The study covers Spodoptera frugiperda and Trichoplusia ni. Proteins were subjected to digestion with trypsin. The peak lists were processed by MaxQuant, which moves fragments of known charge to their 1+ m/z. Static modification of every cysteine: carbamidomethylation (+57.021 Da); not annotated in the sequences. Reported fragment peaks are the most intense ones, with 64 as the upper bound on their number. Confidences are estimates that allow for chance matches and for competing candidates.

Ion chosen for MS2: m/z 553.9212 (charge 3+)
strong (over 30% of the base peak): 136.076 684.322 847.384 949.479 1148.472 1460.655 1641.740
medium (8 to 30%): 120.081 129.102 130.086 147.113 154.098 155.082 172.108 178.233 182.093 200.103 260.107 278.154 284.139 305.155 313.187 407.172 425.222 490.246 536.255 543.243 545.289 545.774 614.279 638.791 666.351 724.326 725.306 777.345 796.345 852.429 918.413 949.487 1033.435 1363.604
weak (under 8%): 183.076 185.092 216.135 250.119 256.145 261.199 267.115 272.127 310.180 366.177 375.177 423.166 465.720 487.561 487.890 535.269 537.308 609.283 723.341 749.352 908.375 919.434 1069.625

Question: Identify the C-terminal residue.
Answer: K = lysine.

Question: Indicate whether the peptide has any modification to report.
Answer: No, none to report.

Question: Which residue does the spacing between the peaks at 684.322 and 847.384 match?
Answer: The two peaks differ by 163.062; this matches tyrosine (Y), residue mass 163.063.

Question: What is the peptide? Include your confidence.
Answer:
1. QAPSKDDAYMQFMK | 99%

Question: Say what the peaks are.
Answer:
120.081 F immonium
129.102 y1-H2O
130.086 y1-NH3
136.076 Y immonium
147.113 y1
172.108 a2
182.093 b2-H2O
183.076 b2-NH3
185.092 int(PS)
200.103 b2
216.135 int(SK)
260.107 int(MQ)
278.154 y2
305.155 b6-H2O^2
313.187 int(PSK)
366.177 b4-H2O
425.222 y3
535.269 y4-H2O
536.255 y4-NH3
543.243 int(PSKDD)
614.279 int(PSKDDA)
638.791 y10^2
684.322 y5
724.326 b7-H2O
725.306 b7-NH3
796.345 b8-NH3
847.384 y6
918.413 y7
1148.472 y9
1363.604 y11
1460.655 y12

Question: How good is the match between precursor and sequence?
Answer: Since the calculated m/z is 553.9217, the error works out to -0.9 ppm.

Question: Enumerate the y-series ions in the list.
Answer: y1, y2, y3, y5, y6, y7, y9, y10, y11 and y12.

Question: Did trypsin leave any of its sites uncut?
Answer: n = 1; after K5.